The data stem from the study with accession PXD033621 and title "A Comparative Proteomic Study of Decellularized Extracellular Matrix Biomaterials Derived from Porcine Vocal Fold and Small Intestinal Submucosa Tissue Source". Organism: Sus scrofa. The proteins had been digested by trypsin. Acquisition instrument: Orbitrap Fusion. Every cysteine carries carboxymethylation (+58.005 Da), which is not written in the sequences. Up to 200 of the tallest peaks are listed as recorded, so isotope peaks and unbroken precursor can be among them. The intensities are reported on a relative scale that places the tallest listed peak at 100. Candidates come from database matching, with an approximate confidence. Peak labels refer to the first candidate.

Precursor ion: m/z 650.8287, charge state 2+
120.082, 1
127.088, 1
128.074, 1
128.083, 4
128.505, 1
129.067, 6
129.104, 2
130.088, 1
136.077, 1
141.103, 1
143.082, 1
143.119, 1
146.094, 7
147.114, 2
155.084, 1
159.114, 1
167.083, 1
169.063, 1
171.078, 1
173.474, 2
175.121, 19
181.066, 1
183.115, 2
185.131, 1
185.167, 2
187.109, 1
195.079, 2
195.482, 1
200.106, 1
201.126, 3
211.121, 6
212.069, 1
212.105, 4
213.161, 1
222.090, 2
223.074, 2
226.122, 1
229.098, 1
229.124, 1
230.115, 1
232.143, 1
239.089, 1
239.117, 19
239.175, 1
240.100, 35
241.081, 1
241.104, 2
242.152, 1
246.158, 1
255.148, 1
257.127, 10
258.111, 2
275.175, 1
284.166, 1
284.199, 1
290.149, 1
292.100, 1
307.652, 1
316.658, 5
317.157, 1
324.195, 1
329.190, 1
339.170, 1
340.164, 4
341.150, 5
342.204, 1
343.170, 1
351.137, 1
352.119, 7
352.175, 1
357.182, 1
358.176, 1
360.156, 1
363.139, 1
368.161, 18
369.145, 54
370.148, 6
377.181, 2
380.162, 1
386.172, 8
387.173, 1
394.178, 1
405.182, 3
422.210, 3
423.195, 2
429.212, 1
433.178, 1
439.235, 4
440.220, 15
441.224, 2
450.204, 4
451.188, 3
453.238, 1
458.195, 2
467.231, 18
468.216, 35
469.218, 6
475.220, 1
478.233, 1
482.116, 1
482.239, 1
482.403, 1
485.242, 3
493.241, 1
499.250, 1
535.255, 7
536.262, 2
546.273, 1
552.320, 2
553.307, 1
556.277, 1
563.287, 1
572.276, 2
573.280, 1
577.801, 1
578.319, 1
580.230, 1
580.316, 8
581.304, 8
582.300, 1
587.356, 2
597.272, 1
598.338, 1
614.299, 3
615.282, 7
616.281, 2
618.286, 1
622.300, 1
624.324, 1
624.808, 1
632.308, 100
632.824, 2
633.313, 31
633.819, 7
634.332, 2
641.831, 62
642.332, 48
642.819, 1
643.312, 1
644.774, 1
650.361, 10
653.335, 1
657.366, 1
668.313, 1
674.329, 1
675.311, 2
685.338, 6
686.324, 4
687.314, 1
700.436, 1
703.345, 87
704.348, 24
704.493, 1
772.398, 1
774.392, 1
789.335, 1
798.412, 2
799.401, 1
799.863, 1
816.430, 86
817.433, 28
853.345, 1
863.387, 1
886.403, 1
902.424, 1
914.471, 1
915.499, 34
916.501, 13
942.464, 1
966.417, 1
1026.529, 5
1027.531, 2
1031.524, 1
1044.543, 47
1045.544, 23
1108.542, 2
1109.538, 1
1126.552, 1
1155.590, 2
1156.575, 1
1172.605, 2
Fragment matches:
127.088	internal PG-CO
155.084	internal PG
175.121	y1
185.131	internal IA
185.167	internal VI-CO
213.161	internal VI
226.122	internal APG
230.115	internal QE-CO
239.117	b2-H2O
240.100	b2-NH3
241.104	b2-NH3 isotope
257.127	b2
258.111	internal QE
284.199	internal VIA
290.149	y2
307.652	y6-H2O 2+
316.658	y6 2+
317.157	y6 2+ isotope
324.195	internal EVI-H2O
339.170	internal QEV-H2O
342.204	internal EVI
343.170	y7-H2O 2+
352.175	y7 2+
357.182	internal QEV
358.176	a3
360.156	y3-NH3
368.161	b3-H2O
369.145	b3-NH3
370.148	b3-NH3 isotope
377.181	y3
386.172	b3
387.173	b3 isotope
458.195	internal PGTSD
467.231	b4-H2O
468.216	b4-NH3
469.218	b4-NH3 isotope
478.233	y4
485.242	b4
535.255	y5
536.262	y5 isotope
577.801	y11-H2O 2+
580.316	b5-H2O
581.304	b5-NH3
614.299	y6-H2O
615.282	y6-NH3
616.281	y6-NH3 isotope
632.308	y6
633.313	y6 isotope
641.831	parent-H2O 2+
642.332	parent-H2O 2+ isotope
685.338	y7-H2O
686.324	y7-NH3
703.345	y7
704.348	y7 isotope
798.412	y8-H2O
799.401	y8-NH3
816.430	y8
817.433	y8 isotope
915.499	y9
916.501	y9 isotope
1026.529	y10-H2O
1027.531	y10-H2O isotope
1044.543	y10
1045.544	y10 isotope
1108.542	b11-H2O
1109.538	b11-H2O isotope
1126.552	b11
1172.605	y11
Peptide: QQEVIAPGTSDR
Probability correct: 0.99
Elemental formula: C53H89N17O21; Error: +0.7 ppm; Explained intensity: 83%; Precursor neutral mass: 1299.643 Da